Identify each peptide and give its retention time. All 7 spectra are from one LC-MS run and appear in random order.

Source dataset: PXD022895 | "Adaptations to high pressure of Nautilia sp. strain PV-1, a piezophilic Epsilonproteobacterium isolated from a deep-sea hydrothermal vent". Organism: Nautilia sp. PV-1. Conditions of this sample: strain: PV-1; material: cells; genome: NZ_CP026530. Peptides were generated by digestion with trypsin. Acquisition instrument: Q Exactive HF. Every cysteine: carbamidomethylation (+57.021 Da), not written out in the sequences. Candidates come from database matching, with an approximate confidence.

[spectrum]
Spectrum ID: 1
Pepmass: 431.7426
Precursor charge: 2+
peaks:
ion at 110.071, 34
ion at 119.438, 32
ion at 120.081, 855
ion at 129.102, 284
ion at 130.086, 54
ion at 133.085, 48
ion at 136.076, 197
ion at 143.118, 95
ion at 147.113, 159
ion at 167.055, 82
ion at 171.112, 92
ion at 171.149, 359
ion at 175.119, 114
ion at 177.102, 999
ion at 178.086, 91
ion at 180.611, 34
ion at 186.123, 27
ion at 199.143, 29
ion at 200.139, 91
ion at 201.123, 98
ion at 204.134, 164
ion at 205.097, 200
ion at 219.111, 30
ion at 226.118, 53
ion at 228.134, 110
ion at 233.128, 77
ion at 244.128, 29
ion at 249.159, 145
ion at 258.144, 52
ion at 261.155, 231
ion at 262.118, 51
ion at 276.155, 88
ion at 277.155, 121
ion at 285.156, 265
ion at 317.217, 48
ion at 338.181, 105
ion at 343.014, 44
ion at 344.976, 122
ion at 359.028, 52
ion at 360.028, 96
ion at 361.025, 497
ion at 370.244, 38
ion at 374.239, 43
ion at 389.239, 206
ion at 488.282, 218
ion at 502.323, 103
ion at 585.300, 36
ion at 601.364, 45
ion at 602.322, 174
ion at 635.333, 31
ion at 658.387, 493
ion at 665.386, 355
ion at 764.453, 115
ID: GFGININK, 0.99
Peak assignments: y1 at 147.113 | y2 at 261.155 | y3 at 374.239 | y4 at 488.282 | y5 at 601.364 | y6 at 658.387 | b2 at 205.097 | b3 at 262.118 | b6 at 602.322 | y1-H2O at 129.102 | y1-NH3 at 130.086 | y2-NH3 at 244.128 | b6-NH3 at 585.300 | a2 at 177.102 | internal GI-CO at 143.118 | internal GI at 171.112 | internal IN-CO at 200.139 | internal IN at 228.134 | internal GIN at 285.156 | immonium F at 120.081
RT: 78.2 min

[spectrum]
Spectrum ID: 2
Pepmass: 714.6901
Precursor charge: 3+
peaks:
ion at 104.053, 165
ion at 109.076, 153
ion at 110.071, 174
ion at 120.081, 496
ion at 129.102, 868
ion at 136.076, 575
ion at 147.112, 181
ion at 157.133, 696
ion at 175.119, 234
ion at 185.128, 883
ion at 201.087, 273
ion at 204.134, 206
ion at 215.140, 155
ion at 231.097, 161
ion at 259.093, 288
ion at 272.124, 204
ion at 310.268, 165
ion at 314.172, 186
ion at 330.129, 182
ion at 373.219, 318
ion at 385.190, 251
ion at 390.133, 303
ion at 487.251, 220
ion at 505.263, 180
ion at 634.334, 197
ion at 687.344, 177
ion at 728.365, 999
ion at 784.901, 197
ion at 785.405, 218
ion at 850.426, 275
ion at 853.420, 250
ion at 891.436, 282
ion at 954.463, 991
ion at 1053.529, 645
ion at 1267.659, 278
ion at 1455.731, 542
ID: IAEEMLGMTLVTHQTGPEGK, 0.99
Peak assignments: y1 at 147.112 | y2 at 204.134 | y5 at 487.251 | y8 at 853.420 | y9 at 954.463 | y10 at 1053.529 | y12 at 1267.659 | y12(2+) at 634.334 | y14 at 1455.731 | y14(2+) at 728.365 | y15(2+) at 784.901 | y16(2+) at 850.426 | b2 at 185.128 | b3 at 314.172 | b6 at 687.344 | y1-H2O at 129.102 | a2 at 157.133 | internal AE at 201.087 | internal TL at 215.140 | internal EE-CO at 231.097 | internal EE at 259.093 | internal AEE at 330.129 | internal EEM at 390.133 | immonium M at 104.053 | immonium H at 110.071 | y15(2+) iso1 at 785.405
RT: 121.4 min

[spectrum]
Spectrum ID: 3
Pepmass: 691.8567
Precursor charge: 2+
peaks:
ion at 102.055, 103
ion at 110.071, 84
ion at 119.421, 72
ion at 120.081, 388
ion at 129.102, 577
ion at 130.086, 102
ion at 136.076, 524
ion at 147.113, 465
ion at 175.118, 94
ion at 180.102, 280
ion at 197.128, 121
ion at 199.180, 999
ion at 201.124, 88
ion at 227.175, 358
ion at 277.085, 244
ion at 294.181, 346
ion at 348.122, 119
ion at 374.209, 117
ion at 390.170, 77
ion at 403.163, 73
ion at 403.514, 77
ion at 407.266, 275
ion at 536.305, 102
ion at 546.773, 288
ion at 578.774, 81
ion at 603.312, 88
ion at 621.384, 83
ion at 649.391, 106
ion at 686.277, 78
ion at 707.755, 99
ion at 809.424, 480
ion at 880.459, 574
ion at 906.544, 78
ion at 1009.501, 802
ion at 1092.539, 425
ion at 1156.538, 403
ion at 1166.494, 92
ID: LLM[+15.9949]EACLELFK, 0.99
Peak assignments: y1 at 147.113 | y2 at 294.181 | y3 at 407.266 | y4 at 536.305 | y5 at 649.391 | y6 at 809.424 | y7 at 880.459 | y8 at 1009.501 | y9 at 1156.538 | y9(2+) at 578.774 | b2 at 227.175 | b3 at 374.209 | y1-H2O at 129.102 | y1-NH3 at 130.086 | y9-CH4SO at 1092.539 | y9-CH4SO(2+) at 546.773 | a2 at 199.180 | internal M[+15.9949]E at 277.085 | internal M[+15.9949]EA at 348.122 | internal LM[+15.9949]E at 390.170 | internal CLE at 403.163 | immonium E at 102.055 | immonium F at 120.081
RT: 131.2 min

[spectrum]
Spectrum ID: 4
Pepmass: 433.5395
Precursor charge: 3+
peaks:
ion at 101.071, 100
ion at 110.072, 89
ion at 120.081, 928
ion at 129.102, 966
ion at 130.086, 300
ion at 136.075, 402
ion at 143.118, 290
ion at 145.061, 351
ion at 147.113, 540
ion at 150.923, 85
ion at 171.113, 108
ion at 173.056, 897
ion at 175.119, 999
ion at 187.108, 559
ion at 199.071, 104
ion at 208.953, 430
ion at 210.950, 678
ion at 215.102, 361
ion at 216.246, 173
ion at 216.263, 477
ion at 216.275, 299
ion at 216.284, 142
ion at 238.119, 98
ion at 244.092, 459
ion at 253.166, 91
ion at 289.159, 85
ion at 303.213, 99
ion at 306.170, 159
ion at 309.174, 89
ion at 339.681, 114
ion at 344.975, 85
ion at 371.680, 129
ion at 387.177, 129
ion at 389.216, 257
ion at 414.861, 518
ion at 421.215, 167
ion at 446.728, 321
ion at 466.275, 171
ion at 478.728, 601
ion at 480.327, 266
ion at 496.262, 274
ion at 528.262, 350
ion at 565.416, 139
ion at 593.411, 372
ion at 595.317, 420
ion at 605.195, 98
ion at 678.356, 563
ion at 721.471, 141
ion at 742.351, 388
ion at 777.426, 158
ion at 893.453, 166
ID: DGAVDVM[+15.9949]EYKR, 0.99
Peak assignments: y1 at 175.119 | y2 at 303.213 | y3 at 466.275 | y4 at 595.317 | y5 at 742.351 | y5(2+) at 371.680 | y6(2+) at 421.215 | y7(2+) at 478.728 | y8(2+) at 528.262 | b2 at 173.056 | b3 at 244.092 | y4-H2O(2+) at 289.159 | y5-CH4SO at 678.356 | y5-CH4SO(2+) at 339.681 | y6-CH4SO at 777.426 | y6-CH4SO(2+) at 389.216 | y7-CH4SO(2+) at 446.728 | y8-CH4SO(2+) at 496.262 | a2 at 145.061 | immonium Y at 136.075
RT: 44.4 min

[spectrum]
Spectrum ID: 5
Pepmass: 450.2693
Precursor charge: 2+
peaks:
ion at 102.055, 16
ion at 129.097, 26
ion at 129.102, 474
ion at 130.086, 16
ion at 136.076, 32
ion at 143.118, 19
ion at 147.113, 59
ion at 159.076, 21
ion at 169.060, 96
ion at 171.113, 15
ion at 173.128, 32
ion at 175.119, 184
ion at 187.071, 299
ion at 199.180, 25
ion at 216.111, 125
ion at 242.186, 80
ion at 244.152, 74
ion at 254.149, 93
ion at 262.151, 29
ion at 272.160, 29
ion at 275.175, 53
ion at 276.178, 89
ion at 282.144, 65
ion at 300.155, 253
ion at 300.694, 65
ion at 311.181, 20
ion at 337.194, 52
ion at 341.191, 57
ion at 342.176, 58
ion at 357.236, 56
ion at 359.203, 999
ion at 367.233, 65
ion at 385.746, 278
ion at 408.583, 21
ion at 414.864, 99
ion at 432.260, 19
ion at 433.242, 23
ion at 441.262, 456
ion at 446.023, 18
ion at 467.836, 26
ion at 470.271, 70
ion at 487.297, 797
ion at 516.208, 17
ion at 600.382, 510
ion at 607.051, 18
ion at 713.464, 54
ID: EGLIKPSR, 0.99
Peak assignments: y1 at 175.119 | y2 at 262.151 | y3 at 359.203 | y4 at 487.297 | y4(2+) at 244.152 | y5 at 600.382 | y5(2+) at 300.694 | y6 at 713.464 | y6(2+) at 357.236 | y7(2+) at 385.746 | b2 at 187.071 | b3 at 300.155 | y3-H2O at 341.191 | y3-NH3 at 342.176 | y4-NH3 at 470.271 | b2-H2O at 169.060 | b3-H2O at 282.144 | b6-NH3(2+) at 311.181 | a1 at 102.055 | a2 at 159.076 | a3 at 272.160 | prec-H2O(2+) at 441.262 | internal GL-CO at 143.118 | internal GL at 171.113 | internal IK at 242.186
RT: 36.0 min

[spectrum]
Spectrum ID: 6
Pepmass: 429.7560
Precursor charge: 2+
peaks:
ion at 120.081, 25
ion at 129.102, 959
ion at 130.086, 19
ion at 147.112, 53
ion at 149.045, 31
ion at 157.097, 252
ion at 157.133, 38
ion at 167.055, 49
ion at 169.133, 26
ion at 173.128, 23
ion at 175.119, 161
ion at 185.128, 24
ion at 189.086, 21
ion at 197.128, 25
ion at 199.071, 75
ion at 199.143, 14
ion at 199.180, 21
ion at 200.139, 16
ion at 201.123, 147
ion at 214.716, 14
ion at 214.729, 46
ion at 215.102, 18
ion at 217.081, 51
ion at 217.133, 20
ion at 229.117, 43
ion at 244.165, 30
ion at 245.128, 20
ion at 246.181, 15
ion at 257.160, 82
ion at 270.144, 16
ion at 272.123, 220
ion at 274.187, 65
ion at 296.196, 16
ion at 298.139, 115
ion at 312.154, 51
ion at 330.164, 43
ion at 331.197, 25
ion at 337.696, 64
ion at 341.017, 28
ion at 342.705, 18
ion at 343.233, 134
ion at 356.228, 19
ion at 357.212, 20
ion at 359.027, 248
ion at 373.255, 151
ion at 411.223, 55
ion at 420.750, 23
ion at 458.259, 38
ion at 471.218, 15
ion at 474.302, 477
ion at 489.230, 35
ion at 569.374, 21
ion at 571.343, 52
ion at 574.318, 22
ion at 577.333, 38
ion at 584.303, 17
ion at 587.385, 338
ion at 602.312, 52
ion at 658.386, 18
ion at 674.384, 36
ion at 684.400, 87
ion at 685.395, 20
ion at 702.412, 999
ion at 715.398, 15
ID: GVDLTVVR, 0.99
Peak assignments: y1 at 175.119 | y2 at 274.187 | y3 at 373.255 | y4 at 474.302 | y5 at 587.385 | y6 at 702.412 | b2 at 157.097 | b3 at 272.123 | y2-NH3 at 257.160 | y3-NH3 at 356.228 | y5-H2O at 569.374 | y6-H2O(2+) at 342.705 | a2 at 129.102 | prec-H2O(2+) at 420.750 | internal TV-CO at 173.128 | internal VV at 199.143 | internal TV at 201.123 | internal VD at 215.102 | internal DL at 229.117 | internal DLT-H2O at 312.154 | internal DLT at 330.164
RT: 72.9 min

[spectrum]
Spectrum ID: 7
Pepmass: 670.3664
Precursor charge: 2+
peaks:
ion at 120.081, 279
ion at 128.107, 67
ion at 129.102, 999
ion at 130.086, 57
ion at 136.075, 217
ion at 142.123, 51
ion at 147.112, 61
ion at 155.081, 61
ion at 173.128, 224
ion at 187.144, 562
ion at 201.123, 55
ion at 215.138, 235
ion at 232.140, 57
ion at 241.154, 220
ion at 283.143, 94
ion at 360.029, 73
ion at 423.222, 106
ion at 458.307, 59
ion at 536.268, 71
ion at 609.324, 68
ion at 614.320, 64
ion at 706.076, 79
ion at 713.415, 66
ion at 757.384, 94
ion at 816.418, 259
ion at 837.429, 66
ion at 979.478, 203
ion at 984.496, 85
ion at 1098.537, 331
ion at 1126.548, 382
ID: IKNFDISVFEK, 0.99
Peak assignments: y1 at 147.112 | y3 at 423.222 | y5 at 609.324 | y7 at 837.429 | y8 at 984.496 | y9 at 1098.537 | y1-H2O at 129.102 | y1-NH3 at 130.086 | immonium F at 120.081
RT: 114.9 min